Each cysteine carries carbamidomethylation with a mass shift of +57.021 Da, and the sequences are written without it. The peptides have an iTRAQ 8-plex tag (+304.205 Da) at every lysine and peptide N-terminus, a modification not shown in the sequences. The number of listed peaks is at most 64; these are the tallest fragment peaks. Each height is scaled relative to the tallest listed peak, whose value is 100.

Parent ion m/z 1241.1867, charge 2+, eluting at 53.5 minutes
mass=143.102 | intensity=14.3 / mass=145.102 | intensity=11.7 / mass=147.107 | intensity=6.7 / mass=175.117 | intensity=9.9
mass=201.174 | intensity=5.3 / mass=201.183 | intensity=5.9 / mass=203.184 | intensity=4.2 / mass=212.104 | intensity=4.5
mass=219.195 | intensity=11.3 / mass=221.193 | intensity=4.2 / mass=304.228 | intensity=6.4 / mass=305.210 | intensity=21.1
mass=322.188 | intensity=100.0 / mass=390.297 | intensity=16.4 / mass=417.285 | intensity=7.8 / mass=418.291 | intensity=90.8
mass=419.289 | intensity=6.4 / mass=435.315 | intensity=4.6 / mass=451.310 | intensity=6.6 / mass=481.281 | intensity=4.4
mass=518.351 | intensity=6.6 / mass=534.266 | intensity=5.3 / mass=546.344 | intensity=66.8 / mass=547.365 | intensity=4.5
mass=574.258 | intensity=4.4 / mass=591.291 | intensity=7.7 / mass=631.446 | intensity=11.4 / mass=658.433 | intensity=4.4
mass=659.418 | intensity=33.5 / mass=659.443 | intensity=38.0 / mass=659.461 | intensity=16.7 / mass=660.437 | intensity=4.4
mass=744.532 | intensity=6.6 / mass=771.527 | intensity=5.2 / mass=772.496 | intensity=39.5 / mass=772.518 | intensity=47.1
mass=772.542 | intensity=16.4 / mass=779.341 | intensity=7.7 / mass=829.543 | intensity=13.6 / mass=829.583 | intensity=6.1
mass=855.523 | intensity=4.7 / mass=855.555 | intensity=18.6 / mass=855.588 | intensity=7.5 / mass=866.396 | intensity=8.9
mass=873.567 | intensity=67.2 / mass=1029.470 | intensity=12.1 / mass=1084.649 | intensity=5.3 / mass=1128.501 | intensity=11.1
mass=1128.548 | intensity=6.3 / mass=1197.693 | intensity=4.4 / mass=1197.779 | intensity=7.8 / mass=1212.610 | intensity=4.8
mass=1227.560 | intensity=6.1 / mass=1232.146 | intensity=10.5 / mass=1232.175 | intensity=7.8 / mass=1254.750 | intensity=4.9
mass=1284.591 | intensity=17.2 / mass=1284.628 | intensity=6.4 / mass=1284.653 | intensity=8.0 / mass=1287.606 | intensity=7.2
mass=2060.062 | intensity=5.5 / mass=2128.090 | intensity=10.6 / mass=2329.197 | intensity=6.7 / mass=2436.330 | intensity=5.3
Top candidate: IQLLTPNIGVVYSGMGPDFR - near certain
PTMs: only the fixed ones
Intensity explained: 62%
Stretches of unproven order: P6-N7, V11-Y12, G14-M15, P17-D18
Explained peaks:
- y1, 175.117
- intact tag, 305.210
- y2, 322.188
- a1, 390.297
- b1, 418.291
- a2, 518.351
- y4, 534.266
- b2, 546.344
- y5-NH3, 574.258
- y5, 591.291
- a3, 631.446
- b3, 659.443
- b4, 772.518
- y7, 779.341
- b5-H2O, 855.555
- y8, 866.396
- b5, 873.567
- b7, 1084.649
- y10, 1128.501
- y11, 1227.560
- precursor-H2O²⁺, 1232.175
- b9, 1254.750
- y12, 1284.591

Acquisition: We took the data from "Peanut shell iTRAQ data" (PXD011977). The sample was sourced from Arachis hypogaea. enzyme=trypsin. Data were collected on TripleTOF 5600.